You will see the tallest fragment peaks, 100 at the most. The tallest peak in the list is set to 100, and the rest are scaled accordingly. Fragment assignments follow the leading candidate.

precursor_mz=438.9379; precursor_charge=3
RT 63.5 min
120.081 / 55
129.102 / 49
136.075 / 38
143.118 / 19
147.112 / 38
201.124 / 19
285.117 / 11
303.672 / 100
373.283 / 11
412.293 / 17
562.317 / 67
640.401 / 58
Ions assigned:
| m/z | ion |
|---|---|
| 147.11 | y1 +K |
| 562.32 | y6 |
| 412.29 | b4 |
| 640.40 | b6 +ID |
| 129.10 | y1-H2O |
Assignment: KLLGIDLGGTSIK
How sure: highly likely, 90%
PTMs: none
Formula: C59H107N15O18
Calculated monoisotopic mass: 1313.7919 Da
Bonds covered: 4 of 12
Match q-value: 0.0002

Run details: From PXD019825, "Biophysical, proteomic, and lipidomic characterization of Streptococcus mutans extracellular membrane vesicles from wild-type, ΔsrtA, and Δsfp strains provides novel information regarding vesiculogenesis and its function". The sample was taken from Streptococcus mutans serotype C. The sample: material: cytoplasmic membrane; medium: Terleckyj defined medium; genotype: wild type. Digested with trypsin. Recorded on Q Exactive HF.